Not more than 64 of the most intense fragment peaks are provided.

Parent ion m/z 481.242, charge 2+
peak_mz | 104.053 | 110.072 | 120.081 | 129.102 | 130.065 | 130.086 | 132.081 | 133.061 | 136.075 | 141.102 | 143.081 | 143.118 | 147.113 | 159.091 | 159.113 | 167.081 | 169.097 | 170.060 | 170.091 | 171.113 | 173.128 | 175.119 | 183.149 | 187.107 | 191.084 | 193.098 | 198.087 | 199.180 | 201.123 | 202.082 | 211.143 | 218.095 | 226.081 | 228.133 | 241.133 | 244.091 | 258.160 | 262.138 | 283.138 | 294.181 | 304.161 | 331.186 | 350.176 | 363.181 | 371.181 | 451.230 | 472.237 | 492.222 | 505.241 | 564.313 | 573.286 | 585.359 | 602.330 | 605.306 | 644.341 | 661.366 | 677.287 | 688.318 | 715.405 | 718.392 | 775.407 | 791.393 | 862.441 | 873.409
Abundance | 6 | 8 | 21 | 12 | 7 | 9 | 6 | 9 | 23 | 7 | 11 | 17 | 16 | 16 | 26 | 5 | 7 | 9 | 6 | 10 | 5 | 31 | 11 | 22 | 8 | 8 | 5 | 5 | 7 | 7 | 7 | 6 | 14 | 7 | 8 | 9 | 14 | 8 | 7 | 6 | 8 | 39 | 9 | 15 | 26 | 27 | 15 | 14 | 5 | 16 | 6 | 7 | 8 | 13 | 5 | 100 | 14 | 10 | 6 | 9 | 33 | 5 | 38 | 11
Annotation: y1 175.119 | y3 363.181 | y4 492.222 | y5 605.306 | y6 718.392 | b2 244.091 | b2-H2O 226.081 | p-H2O++ 472.237 | imm M 104.053
First choice: QDILEGMR
How sure: very likely, 90%
Not ruled out: nothing close
Modified residues: none
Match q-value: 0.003
Residues whose order the peaks leave open: Q1-D2, G6-M7

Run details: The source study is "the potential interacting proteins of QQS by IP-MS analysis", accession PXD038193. The sample is from Arabidopsis thaliana. Sample details: material: anthers; time: flower stage 12-15; genotype: wild type; extract: anti-FLAG immunoprecipitation. Digestion was done with trypsin. The mass spectrometer used was LTQ, with HCD as the fragmentation method.